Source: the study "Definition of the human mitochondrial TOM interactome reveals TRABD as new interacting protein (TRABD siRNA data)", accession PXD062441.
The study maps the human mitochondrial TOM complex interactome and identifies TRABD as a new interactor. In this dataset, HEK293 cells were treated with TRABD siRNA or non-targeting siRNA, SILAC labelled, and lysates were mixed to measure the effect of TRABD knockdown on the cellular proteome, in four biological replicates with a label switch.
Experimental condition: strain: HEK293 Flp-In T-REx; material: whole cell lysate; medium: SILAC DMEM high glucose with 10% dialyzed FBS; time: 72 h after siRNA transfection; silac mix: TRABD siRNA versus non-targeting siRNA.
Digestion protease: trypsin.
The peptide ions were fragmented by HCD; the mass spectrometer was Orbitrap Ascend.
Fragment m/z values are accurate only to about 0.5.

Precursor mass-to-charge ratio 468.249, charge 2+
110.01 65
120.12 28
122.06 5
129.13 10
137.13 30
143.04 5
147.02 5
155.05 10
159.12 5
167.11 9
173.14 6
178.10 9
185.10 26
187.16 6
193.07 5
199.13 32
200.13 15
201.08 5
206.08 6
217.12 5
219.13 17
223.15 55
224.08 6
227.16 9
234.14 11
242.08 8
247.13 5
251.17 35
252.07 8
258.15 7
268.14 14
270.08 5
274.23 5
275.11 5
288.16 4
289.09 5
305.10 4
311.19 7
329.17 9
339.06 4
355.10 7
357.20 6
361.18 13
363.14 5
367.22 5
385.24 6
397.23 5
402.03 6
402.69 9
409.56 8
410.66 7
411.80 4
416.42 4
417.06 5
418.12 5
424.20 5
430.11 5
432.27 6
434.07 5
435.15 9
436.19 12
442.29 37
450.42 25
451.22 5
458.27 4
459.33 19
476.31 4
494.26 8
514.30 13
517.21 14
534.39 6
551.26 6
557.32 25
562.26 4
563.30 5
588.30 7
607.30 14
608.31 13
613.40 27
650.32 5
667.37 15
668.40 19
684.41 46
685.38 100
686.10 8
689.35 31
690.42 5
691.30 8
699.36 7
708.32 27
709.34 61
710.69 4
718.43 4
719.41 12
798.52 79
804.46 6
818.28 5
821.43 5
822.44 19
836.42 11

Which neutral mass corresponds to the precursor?
934.483 Da, i.e. (m/z − 1.00728) × 2.

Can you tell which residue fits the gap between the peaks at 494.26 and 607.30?
Observed difference: 113.04. Matching residue: leucine or isoleucine (L/I). Residue mass: 113.08.

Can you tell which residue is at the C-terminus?
R (arginine).

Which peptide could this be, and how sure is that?
- HLQDLSGR(+10.01) (almost certain)

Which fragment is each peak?
y1-H2O 167.11
y1 185.10
a2 223.15
y2 242.08
b2 251.17
y3-H2O 311.19
y3 329.17
b3-H2O 361.18
y4 442.29
p-H2O++ 459.33
b4-H2O 476.31
b4 494.26
y5 557.32
b5 607.30
y6-H2O 667.37
y6 685.38
y7 798.52

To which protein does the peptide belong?
Alpha-2-macroglobulin receptor-associated protein (LRPAP1, P30533), residues 341 to 348.

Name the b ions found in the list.
b2, b4 and b5.